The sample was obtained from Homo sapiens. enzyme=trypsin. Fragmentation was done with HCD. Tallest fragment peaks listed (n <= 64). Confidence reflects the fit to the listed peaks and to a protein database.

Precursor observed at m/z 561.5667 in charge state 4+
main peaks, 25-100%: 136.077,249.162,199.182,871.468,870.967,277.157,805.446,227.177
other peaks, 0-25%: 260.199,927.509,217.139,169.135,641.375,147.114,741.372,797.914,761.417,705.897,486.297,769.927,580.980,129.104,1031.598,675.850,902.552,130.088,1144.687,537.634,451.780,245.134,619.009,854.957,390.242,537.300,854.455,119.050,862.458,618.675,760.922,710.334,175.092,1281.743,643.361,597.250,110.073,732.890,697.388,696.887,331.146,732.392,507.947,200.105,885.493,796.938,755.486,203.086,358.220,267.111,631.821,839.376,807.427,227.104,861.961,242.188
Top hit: YLLLMAQEHLEFRLPEIK (99%)
Mods: none | Theoretical neutral mass: 2242.2184 Da | Organism: Homo sapiens | Precursor neutral mass: 2242.238 Da | Residues the ladder does not order: Y1-L2, R13-L14
Labelled peaks: 110.07 = immonium H, 129.10 = y1-H2O, 130.09 = y1-NH3, 136.08 = immonium Y, 147.11 = y1, 175.09 = internal-MA-CO, 199.18 = internal-LL-CO, 200.11 = internal-AQ, 203.09 = internal-MA, 217.14 = internal-LM-CO, 227.10 = internal-PE, 227.18 = internal-LL, 242.19 = y2-H2O, 245.13 = internal-LM, 249.16 = a2, 260.20 = y2, 267.11 = internal-EH, 277.16 = b2, 331.15 = internal-MAQ, 358.22 = internal-LLM, 390.24 = b3, 451.78 = y7²⁺, 486.30 = y4, 537.30 = y13³⁺, 537.63 = y13³⁺ 13C, 580.98 = y14³⁺, 618.68 = y15³⁺, 619.01 = b15³⁺, 641.38 = y10²⁺, 696.89 = y11-H2O²⁺, 697.39 = y11-NH3²⁺, 705.90 = y11²⁺, 755.49 = y6, 760.92 = y12-H2O²⁺, 761.42 = y12-NH3²⁺, 769.93 = y12²⁺, 796.94 = y13-NH3²⁺, 805.45 = y13²⁺, 861.96 = y14-H2O²⁺, 862.46 = y14-NH3²⁺, 870.97 = y14²⁺, 871.47 = y14²⁺ 13C, 902.55 = y7, 927.51 = y15²⁺, 1031.60 = y8, 1144.69 = y9, 1281.74 = y10